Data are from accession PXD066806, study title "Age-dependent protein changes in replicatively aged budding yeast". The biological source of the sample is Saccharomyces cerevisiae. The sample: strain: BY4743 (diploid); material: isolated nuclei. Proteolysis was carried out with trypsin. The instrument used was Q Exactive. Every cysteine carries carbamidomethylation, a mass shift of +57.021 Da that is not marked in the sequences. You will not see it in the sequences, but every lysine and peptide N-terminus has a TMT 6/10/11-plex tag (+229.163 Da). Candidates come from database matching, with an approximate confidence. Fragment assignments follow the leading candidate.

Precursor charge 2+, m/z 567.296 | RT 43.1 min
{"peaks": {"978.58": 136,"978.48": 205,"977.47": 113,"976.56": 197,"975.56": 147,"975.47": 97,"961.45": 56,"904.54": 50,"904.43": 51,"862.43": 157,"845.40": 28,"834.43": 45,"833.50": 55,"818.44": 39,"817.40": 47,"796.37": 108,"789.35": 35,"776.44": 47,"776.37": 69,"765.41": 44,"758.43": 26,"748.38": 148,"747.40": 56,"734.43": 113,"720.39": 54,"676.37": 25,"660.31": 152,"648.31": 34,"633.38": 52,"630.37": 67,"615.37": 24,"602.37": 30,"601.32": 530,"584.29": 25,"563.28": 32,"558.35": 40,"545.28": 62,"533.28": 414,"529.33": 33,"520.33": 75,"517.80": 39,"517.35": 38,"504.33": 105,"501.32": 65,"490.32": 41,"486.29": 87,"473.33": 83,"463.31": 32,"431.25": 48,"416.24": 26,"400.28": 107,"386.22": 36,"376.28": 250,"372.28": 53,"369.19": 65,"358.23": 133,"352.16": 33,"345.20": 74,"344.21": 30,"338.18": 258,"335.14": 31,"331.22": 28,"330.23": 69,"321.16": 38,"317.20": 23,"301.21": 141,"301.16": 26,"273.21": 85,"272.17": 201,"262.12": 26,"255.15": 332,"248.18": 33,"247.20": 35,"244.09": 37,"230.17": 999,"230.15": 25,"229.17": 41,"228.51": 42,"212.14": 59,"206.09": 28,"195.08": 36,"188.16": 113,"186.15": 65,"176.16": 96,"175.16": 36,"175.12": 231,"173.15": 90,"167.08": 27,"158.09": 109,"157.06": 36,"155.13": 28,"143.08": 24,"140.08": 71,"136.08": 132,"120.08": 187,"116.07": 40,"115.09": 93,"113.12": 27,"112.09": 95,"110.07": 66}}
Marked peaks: 175.12 y1+, 272.17 y2+, 386.22 y3+, 533.28 y4+, 648.31 y5+, 776.37 y6+, 358.23 b1+, 486.29 b2+, 601.32 b3+, 748.38 b4+, 862.43 b5+, 158.09 y1-NH3+, 255.15 y2-NH3+, 369.19 y3-NH3+, 584.29 b3-NH3+, 845.40 b5-NH3+, 330.23 a1+, 720.39 a4+, 834.43 a5+, 112.09 Imm-R-NH3, 120.08 Imm-F, 230.17 intact tag
Best match: QQDFNPR
Confidence: 0.99
Next best: none found
PTMs: only the fixed ones | Elemental formula: C46[13C]4H77N14[15N]O15 | Bonds covered: 6 of 6 | Observed mass: 1132.577 Da | Stretches of unproven order: none